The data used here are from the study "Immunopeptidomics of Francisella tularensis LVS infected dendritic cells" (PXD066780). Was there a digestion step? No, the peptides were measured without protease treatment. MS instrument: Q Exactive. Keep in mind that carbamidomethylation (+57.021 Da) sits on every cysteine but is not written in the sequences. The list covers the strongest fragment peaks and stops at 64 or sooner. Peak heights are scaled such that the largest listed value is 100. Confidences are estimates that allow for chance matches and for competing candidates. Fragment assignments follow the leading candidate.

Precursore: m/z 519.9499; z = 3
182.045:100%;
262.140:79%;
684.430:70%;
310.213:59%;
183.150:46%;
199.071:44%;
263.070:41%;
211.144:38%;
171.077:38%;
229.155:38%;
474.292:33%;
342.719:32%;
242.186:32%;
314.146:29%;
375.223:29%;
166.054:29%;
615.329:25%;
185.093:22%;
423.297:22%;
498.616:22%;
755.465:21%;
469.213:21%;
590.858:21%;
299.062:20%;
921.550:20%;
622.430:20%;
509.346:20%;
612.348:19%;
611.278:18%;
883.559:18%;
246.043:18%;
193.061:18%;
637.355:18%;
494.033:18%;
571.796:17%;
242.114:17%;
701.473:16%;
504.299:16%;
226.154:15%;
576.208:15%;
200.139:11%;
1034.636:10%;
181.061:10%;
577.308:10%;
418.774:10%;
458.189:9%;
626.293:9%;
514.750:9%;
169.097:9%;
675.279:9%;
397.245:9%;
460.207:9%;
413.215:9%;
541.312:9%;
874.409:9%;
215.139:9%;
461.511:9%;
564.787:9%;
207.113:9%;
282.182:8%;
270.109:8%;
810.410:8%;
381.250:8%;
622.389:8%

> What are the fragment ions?
b2-CH4SO 199.071, y2 262.140, b2 263.070, b3-CH4SO 270.109, internal-APL 282.182, internal-PLV 310.213, internal-ANQ 314.146, y6++ 342.719, y3 375.223, internal-APLV 381.250, internal-ANQV 413.215, internal-PLVL 423.297, y4 474.292, prec-CH4SO+++ 498.616, b5 576.208, b6-CH4SO 611.278, b6 675.279, y6 684.430, y7 755.465, b8-CH4SO 810.410, b8 874.409, y8 883.559

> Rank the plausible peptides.
DM(+15.99)ANQVKAPLVLKD
Certainty: near certain
Competing matches: none found

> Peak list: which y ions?
y2, y3, y4, y6, y7 and y8.

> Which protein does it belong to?
Parkinson disease protein 7 homolog (Park7, Q99LX0, Mus musculus), residues 176 to 189.

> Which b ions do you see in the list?
b2, b5, b6 and b8.

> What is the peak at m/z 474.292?
The ion at m/z 474.292 is y4, corresponding to the last 4 residues (VLKD), charge 1+.